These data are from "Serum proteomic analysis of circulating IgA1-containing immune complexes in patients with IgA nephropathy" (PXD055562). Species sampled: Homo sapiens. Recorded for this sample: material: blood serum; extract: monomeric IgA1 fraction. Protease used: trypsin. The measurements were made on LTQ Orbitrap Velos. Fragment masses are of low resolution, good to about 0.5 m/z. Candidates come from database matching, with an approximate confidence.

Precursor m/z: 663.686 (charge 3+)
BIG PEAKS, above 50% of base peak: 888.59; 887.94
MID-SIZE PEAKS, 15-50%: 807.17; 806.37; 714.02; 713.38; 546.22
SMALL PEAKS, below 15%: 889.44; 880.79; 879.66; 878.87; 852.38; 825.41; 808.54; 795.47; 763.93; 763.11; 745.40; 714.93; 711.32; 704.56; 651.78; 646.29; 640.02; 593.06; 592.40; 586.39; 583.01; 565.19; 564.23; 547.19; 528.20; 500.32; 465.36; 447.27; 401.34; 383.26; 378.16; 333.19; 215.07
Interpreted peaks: 401.34 y3 +LIR, 500.32 y4 +V, 583.01 y10^2+, 640.02 y11^2+ +N, 713.38 y12^2+ +F, 763.11 y13^2+ +V, 806.37 y14^2+ +S, 887.94 y15^2+ +Y, 592.40 y15^3+, 215.07 b2 +TL, 378.16 b3 +Y, 564.23 b5 +SV, 711.32 b6 +F, 825.41 b7 +N, 745.40 b13^2+, 383.26 y3-18, 546.22 b5-18, 547.19 b5-18 isotope, 565.19 b5 isotope
Possible identities:
  TLYSVFNPSDHDLVLIR - 99%
Modified residues: none
Theoretical neutral mass: 1988.0367 Da
Intensity explained: 54%
Precursor neutral mass: 1988.036 Da
Cleavage: one end was not made by the enzyme
Residues the ladder does not order: T1-L2, P8-L13, L15-R17